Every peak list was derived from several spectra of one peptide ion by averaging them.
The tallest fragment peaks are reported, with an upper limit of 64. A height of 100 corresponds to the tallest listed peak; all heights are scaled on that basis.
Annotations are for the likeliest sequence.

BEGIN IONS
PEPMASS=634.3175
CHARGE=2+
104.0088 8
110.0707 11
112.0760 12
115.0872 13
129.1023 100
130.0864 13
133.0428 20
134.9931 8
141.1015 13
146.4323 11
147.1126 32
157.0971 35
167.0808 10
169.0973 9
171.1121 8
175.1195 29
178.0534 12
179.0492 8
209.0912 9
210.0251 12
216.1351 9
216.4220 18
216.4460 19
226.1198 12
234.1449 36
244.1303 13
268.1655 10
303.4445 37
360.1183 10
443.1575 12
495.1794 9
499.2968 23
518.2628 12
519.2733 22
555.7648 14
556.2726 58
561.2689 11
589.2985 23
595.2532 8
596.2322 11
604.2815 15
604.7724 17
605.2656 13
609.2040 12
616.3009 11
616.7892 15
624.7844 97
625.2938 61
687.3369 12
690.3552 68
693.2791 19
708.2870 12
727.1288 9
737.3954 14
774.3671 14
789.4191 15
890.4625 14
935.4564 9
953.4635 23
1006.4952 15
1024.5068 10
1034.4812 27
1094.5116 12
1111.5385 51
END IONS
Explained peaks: 129.1023 (a2) | 130.0864 (y1-NH3) | 147.1126 (y1) | 157.0971 (b2) | 216.1351 (a3) | 226.1198 (b3-H2O) | 234.1449 (y2) | 244.1303 (b3) | 556.2726 (y10 2+) | 561.2689 (b11 2+) | 687.3369 (b7) | 737.3954 (y6) | 774.3671 (b8) | 935.4564 (y8-H2O) | 953.4635 (y8) | 1006.4952 (y9-H2O) | 1024.5068 (y9) | 1034.4812 (b10) | 1094.5116 (y10-NH3) | 1111.5385 (y10)
Likeliest peptide: GVSATDRSPYSK [very high]
Formula: C53H86N16O20 | Monoisotopic mass: 1266.6204 Da | Bond coverage: 8 of 11 | Order taken from the database: G1-V2, T5-D6, P9-Y10

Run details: Organism(s): Escherichia coli. Fragmented by HCD.